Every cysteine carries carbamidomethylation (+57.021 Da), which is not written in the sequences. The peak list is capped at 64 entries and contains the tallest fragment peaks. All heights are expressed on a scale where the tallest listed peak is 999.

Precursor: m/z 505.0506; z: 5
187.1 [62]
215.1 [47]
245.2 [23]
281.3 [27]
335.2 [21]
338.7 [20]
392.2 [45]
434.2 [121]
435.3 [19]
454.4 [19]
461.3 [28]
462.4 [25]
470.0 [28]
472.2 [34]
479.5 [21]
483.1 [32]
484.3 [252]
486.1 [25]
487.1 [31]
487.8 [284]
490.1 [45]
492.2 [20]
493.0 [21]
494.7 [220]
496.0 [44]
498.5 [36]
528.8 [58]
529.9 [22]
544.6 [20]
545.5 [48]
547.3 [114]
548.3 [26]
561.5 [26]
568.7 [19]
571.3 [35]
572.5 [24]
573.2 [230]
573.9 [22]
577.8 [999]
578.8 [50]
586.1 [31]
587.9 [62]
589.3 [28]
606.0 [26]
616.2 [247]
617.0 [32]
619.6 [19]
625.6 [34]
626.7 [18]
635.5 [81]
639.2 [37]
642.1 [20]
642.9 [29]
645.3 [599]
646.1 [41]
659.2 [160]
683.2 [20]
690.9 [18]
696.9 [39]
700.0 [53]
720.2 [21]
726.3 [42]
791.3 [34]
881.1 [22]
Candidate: TIMGSVSDFVVHHAHCPVLVCR
P(correct): 0.99
Modifications: only the fixed ones; Molecular formula: C109H173N33O30S3; Theoretical neutral mass: 2520.2188 Da; Explained intensity: 57%; Cleavages seen: 9 of 21; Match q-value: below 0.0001; Observed mass: 2520.217 Da; Order not shown by the fragments: T1-I2, M3-S5, F9-A14, H15-V18, C21-R22
Interpreted peaks: 187.1 [a2], 215.1 [b2], 335.2 [y2], 434.2 [y3], 435.3 [y3 iso1], 472.2 [b5-H2O], 490.1 [b5], 494.7 [b14+++], 547.3 [y4], 548.3 [y4 iso1], 571.3 [b6-H2O], 577.8 [y14+++], 589.3 [b6], 616.2 [y15+++], 645.3 [y16+++], 659.2 [b18+++ or b7-NH3], 791.3 [b8]

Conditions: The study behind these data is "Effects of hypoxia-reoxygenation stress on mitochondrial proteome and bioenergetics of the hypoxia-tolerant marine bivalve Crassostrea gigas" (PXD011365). Derived from Magallana gigas. Experimental condition: material: gill mitochondria; extract: phosphoprotein-enriched mitochondrial proteins. Digestion of the proteins employed trypsin. MS2 resolution: low (0.5 m/z tolerance).